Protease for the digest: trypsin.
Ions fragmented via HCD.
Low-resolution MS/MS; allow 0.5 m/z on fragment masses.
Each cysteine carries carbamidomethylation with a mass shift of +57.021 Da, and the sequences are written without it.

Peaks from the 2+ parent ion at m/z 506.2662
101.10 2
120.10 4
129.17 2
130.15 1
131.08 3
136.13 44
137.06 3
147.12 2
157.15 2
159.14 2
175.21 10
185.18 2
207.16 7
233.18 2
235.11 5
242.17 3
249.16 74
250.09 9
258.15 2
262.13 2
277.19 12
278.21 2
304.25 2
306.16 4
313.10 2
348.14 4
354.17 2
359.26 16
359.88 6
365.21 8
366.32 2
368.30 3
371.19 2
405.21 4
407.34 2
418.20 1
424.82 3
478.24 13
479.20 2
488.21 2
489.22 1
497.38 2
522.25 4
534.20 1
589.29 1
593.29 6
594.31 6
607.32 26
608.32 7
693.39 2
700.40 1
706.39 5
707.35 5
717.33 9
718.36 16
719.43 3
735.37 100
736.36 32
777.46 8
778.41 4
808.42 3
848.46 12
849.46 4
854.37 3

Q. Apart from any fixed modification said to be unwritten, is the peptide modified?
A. Yes: oxidation to kynurenine on W6.

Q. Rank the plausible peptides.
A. YIQELW(kyn)R
Probability: 0.90

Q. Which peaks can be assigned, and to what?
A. 175.21 = y1 | 249.16 = a2 | 277.19 = b2 | 348.14 = y2-NH3 | 359.26 = y5-H2O++ | 365.21 = y2 | 366.32 = y2 isotope | 368.30 = y5++ | 405.21 = b3 | 424.82 = y6++ | 478.24 = y3 | 479.20 = y3 isotope | 497.38 = precursor-H2O++ | 607.32 = y4 | 608.32 = y4 isotope | 717.33 = y5-H2O | 718.36 = y5-NH3 | 719.43 = y5-NH3 isotope | 735.37 = y5 | 736.36 = y5 isotope | 848.46 = y6 | 849.46 = y6 isotope

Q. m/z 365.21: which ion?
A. Assignment for m/z 365.21: y2, i.e. the last 2 residues (WR), charge 1+.

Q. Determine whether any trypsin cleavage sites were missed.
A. It has none.

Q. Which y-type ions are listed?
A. y1, y2, y3, y4, y5 and y6.

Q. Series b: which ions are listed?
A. b2 and b3.